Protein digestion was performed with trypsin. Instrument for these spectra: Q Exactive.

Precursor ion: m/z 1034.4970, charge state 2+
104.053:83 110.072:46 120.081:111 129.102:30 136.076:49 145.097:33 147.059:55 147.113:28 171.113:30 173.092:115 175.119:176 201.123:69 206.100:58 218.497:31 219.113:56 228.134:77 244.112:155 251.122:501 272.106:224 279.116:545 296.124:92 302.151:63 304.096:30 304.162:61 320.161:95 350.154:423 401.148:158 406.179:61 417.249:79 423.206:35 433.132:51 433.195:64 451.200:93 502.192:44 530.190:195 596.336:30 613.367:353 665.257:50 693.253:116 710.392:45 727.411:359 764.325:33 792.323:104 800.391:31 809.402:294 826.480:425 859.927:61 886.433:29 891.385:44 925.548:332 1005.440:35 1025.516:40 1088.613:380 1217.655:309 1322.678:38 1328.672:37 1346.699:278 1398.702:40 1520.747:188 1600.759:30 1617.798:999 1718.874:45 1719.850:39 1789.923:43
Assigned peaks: 175.119 -> y1+, 304.162 -> y2+, 417.249 -> y3+, 613.367 -> y5+, 727.411 -> y6+, 826.480 -> y7+, 925.548 -> y8+, 1088.613 -> y9+, 1217.655 -> y10+, 1346.699 -> y11+, 1520.747 -> y12+, 1617.798 -> y13+, 809.402 -> y13++, 859.927 -> y14++, 279.116 -> b2+, 350.154 -> b3+, 451.200 -> b4+, 596.336 -> y5-NH3+, 1600.759 -> y13-NH3+, 800.391 -> y13-H2O++, 886.433 -> y15-H2O++, 433.195 -> b4-H2O+, 251.122 -> a2+, 423.206 -> a4+, 145.097 -> internal AT-CO, 173.092 -> internal AT, 219.113 -> internal FA, 244.112 -> internal PC(pam)-CO, 272.106 -> internal PC(pam), 302.151 -> internal FAT-H2O, 304.096 -> internal C(pam)E, 320.161 -> internal FAT, 401.148 -> internal PC(pam)E, 530.190 -> internal PC(pam)EE, 693.253 -> internal PC(pam)EEY, 792.323 -> internal PC(pam)EEYV, 104.053 -> imm(M), 120.081 -> imm(F), 136.076 -> imm(Y)
Interpretation: MFATPC(pam)EEYVVNPVLER
Match probability: 0.99
Mods: propionamide on C6
Matched intensity: 87%
Backbone bonds with an ion: 14 of 16
Observed mass: 2066.979 Da
Order taken from the database: M1-F2, P13-V14